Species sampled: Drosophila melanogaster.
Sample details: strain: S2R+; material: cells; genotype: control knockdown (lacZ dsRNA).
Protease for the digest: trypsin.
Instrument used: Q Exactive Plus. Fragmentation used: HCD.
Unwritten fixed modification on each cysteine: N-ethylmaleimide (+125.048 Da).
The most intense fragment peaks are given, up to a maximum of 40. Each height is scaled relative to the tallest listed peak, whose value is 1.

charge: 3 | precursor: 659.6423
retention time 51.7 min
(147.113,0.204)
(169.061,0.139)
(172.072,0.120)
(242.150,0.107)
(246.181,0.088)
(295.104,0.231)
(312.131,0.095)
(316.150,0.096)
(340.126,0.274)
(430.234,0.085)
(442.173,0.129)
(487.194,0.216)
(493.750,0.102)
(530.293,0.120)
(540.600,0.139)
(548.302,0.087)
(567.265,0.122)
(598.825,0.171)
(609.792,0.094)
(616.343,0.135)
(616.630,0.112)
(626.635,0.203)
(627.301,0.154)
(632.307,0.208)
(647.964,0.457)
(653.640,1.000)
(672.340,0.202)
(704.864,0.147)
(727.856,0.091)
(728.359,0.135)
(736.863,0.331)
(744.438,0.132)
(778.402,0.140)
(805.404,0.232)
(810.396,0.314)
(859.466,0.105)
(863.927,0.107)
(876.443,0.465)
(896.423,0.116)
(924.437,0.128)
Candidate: EGGNFEM[Oxidation]HSLDKNQQVK
Assignment confidence: confident, 99%
Not ruled out: n/a
Mods: oxidation on M7
Calculated monoisotopic mass: 1975.9058 Da
Precursor mass error: -0.4 ppm
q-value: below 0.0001
Precursor neutral mass: 1975.905 Da
Order not fixed by the main ion series: G2-N4, S9-L10, N13-Q15
Annotated peaks: 147.113 y1 | 246.181 y2 | 616.343 y5 | 744.438 y6 | 859.466 y7 | 430.234 y7²⁺ | 530.293 y9²⁺ | 598.825 y10²⁺ | 672.340 y11²⁺ | 736.863 y12²⁺ | 810.396 y13²⁺ | 924.437 y16²⁺ | 616.630 y16³⁺ | 704.864 y12-CH4SO²⁺ | 727.856 y12-H2O²⁺ | 778.402 y13-CH4SO²⁺ | 169.061 b2-H2O | 340.126 b4-H2O | 487.194 b5-H2O | 653.640 prec-H2O³⁺ | 172.072 int GN | 728.359 y12-H2O²⁺ iso1
Likely co-fragmented peptide: SDLQAEQSNSLK/2 at m/z 660.33, with 316.150 b3 | 548.302 y5 | 805.404 y7 | 876.443 y8